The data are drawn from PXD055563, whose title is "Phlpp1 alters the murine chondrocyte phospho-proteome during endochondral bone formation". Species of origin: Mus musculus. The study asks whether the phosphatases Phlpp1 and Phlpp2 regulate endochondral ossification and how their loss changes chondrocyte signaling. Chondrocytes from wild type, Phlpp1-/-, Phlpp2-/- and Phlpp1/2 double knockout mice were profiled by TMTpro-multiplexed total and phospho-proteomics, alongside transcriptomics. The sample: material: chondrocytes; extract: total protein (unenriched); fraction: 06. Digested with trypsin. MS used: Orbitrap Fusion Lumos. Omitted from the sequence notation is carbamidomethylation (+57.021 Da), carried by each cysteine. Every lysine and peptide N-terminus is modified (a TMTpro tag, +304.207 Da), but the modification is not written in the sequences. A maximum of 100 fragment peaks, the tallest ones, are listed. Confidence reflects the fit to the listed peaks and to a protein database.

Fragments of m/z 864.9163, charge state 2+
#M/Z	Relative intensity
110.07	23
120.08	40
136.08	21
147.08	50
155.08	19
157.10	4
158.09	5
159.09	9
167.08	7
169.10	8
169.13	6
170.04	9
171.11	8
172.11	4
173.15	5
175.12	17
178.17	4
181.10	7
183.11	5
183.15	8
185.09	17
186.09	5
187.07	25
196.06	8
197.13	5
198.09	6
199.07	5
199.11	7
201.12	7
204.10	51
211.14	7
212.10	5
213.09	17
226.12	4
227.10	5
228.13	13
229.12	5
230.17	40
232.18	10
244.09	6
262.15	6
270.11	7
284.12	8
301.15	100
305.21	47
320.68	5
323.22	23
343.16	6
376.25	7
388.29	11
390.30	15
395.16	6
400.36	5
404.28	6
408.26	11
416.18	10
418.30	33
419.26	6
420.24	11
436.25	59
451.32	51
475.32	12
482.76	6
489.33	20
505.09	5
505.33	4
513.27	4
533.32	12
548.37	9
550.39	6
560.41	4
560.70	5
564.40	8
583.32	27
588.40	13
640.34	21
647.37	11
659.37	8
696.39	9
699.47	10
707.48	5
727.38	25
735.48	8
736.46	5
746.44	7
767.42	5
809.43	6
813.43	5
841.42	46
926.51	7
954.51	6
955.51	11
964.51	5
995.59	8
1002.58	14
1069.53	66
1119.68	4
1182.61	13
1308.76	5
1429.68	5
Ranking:
1. MFGSNLDLMDPGQ (confidence 99%)
PTMs: only the fixed ones
Monoisotopic mass: 1727.8183 Da
Precursor error: -0.2 ppm
From protein: cAMP-dependent protein kinase type II-alpha regulatory subunit (Prkar2a, P12367)
Position in protein: 389-401
Observed mass: 1727.818 Da
Residues whose order the peaks leave open: none
Ions assigned:
- imm F, 120.08
- y1+, 147.08
- internal PG, 155.08
- internal DP-CO, 185.09
- y2-H2O+, 186.09
- y2-NH3+, 187.07
- internal LD-CO, 201.12
- y2+, 204.10
- internal DP, 213.09
- internal NL, 228.13
- internal LD, 229.12
- internal DPG, 270.11
- y3-NH3+, 284.12
- y3+, 301.15
- cleaved tag, 305.21
- internal NLD, 343.16
- a1+, 408.26
- y4+, 416.18
- b1+, 436.25
- b2+, 583.32
- b3+, 640.34
- b4+, 727.38
- a5+, 813.43
- b5+, 841.42
- a6+, 926.51
- b6+, 954.51
- b7+, 1069.53
- b8+, 1182.61